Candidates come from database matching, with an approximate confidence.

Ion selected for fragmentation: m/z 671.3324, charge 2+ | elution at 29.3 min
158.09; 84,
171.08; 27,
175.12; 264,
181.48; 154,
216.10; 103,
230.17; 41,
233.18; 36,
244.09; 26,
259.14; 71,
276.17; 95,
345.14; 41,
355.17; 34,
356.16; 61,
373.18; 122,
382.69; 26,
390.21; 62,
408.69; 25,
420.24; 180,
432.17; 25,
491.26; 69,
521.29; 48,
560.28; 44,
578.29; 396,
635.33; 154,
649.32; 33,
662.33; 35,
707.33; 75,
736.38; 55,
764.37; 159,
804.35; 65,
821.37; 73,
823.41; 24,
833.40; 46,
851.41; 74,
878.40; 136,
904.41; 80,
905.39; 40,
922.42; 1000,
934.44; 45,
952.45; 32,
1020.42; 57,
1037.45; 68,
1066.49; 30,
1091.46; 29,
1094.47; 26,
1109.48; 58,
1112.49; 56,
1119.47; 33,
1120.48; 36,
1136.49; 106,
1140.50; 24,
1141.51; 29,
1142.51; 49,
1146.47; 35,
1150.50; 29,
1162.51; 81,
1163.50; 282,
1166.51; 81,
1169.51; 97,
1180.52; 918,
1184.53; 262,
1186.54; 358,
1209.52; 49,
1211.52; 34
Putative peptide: [+304.2071]-DTNESTNTR
Conf.: 99%
Lower-ranked matches: n/a
Calculated monoisotopic mass: 1340.6493 Da
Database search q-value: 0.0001
Neutral mass: 1340.650 Da
Order not fixed by the main ion series: none
Ion assignments:
- y(8), 922.42
- y(5), 578.29
- y(1), 175.12
- b(1), 420.24
- b(4), 764.37
- b(3), 635.33
- y(3)-NH3, 373.18
- internal TN, 216.10
- y(2), 276.17
- y(1)-NH3, 158.09
- y(8)-H2O, 904.41
- y(6), 707.33
- b(5), 851.41
- y(7), 821.37
- y(2)-NH3, 259.14
- y(4), 491.26
- y(7)-NH3, 804.35
- y(3), 390.21
- a(4), 736.38
- b(2), 521.29
- b(5)-H2O, 833.40
- b(6)-H2O, 934.44
- y(5)-H2O, 560.28
- internal TNE, 345.14
- y(8)-NH3, 905.39
- precursor-H2O++, 662.33
- b(6), 952.45
- b(7), 1066.49
- internal NE, 244.09
- internal TNES, 432.17
- a(5), 823.41

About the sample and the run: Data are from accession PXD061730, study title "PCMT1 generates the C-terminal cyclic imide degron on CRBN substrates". Species in the dataset: Homo sapiens and Mus musculus. The protease here was trypsin. Instrument: Orbitrap Eclipse (fragmentation by HCD).